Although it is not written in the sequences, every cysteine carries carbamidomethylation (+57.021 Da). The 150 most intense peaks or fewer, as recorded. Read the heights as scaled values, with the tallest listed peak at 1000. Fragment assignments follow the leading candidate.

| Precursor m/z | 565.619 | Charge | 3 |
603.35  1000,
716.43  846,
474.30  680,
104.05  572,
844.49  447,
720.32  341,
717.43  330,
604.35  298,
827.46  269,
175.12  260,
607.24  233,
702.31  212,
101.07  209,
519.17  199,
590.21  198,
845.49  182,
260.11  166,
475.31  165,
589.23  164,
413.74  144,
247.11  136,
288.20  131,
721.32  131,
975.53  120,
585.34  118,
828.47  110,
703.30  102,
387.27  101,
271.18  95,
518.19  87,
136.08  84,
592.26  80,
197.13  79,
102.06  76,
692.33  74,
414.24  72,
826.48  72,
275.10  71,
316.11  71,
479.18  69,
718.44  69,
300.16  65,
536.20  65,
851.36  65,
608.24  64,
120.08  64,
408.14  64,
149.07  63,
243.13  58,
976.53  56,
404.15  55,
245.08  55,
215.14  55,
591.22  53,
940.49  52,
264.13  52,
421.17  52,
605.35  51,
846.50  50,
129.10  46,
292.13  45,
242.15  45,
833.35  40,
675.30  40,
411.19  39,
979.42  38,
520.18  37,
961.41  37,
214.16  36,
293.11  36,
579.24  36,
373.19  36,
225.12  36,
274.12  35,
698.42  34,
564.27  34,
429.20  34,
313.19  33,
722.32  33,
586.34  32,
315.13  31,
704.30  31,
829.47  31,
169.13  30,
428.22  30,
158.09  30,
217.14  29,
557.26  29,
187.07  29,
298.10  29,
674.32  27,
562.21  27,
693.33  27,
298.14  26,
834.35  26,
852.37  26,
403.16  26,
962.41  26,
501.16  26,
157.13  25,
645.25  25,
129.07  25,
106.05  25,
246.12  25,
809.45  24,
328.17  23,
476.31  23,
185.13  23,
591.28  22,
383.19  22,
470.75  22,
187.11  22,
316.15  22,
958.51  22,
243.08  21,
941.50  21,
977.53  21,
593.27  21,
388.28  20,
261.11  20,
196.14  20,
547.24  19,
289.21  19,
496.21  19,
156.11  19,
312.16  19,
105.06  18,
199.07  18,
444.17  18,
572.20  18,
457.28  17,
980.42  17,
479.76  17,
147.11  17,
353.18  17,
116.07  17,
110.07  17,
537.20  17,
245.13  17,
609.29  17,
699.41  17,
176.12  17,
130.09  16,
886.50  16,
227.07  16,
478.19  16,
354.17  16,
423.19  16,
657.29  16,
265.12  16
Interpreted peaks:
* 175.12 = y1
* 288.20 = y2
* 387.27 = y3
* 474.30 = y4
* 603.35 = y5
* 716.43 = y6
* 844.49 = y7
* 975.53 = y8
* 292.13 = b2
* 421.17 = b3
* 536.20 = b4
* 607.24 = b5
* 720.32 = b6
* 851.36 = b7
* 979.42 = b8
* 158.09 = y1-NH3
* 271.18 = y2-NH3
* 457.28 = y4-NH3
* 585.34 = y5-H2O
* 698.42 = y6-H2O
* 826.48 = y7-H2O
* 827.46 = y7-NH3
* 413.74 = y7-H2O++
* 958.51 = y8-NH3
* 479.76 = y8-NH3++
* 274.12 = b2-H2O
* 275.10 = b2-NH3
* 403.16 = b3-H2O
* 404.15 = b3-NH3
* 518.19 = b4-H2O
* 519.17 = b4-NH3
* 589.23 = b5-H2O
* 590.21 = b5-NH3
* 702.31 = b6-H2O
* 833.35 = b7-H2O
* 961.41 = b8-H2O
* 101.07 = a1
* 264.13 = a2
* 579.24 = a5
* 692.33 = a6
* 157.13 = int. AL-CO
* 185.13 = int. AL
* 187.07 = int. DA
* 187.11 = int. SV
* 214.16 = int. QL-CO
* 215.14 = int. LE-CO
* 217.14 = int. LM-CO
* 225.12 = int. LE-H2O
* 227.07 = int. ED-H2O
* 242.15 = int. QL
* 243.13 = int. LE
* 245.08 = int. ED
* 245.13 = int. LM
* 260.11 = int. MQ
* 265.12 = int. YE-CO
* 293.11 = int. YE
* 298.10 = int. EDA-H2O
* 298.14 = int. ESV-H2O
* 300.16 = int. DAL
* 316.11 = int. EDA
* 316.15 = int. ESV
* 373.19 = int. LMQ
* 408.14 = int. YED
* 429.20 = int. EDAL
* 479.18 = int. YEDA
* 102.06 = imm E
* 104.05 = imm M
* 136.08 = imm Y
* 105.06 = imm M M+1
* 176.12 = y1 M+1
* 261.11 = int. MQ M+1
* 289.21 = y2 M+1
* 388.28 = y3 M+1
* 414.24 = y7-H2O++ M+1
* 475.31 = y4 M+1
* 476.31 = y4 M+2
* 520.18 = b4-NH3 M+1
* 537.20 = b4 M+1
* 586.34 = y5-H2O M+1
* 591.22 = b5-NH3 M+1
* 604.35 = y5 M+1
* 605.35 = y5 M+2
* 608.24 = b5 M+1
* 693.33 = a6 M+1
* 717.43 = y6 M+1
* 718.44 = y6 M+2
* 721.32 = b6 M+1
* 722.32 = b6 M+2
* 828.47 = y7-NH3 M+1
* 829.47 = y7-NH3 M+2
* 834.35 = b7-H2O M+1
* 845.49 = y7 M+1
* 846.50 = y7 M+2
* 852.37 = b7 M+1
* 962.41 = b8-H2O M+1
* 976.53 = y8 M+1
* 977.53 = y8 M+2
* 980.42 = b8 M+1
Top candidate: QYEDALMQLESVLR - secure
Modified residues: none
Chemical formula: C73H119N19O25S
Matched intensity: 87%
Protein's organism: Homo sapiens
Neutral mass: 1693.835 Da

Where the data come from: The biological source of the sample is Homo sapiens. Enzyme used for proteolysis: trypsin. Note that fragmentation was by HCD.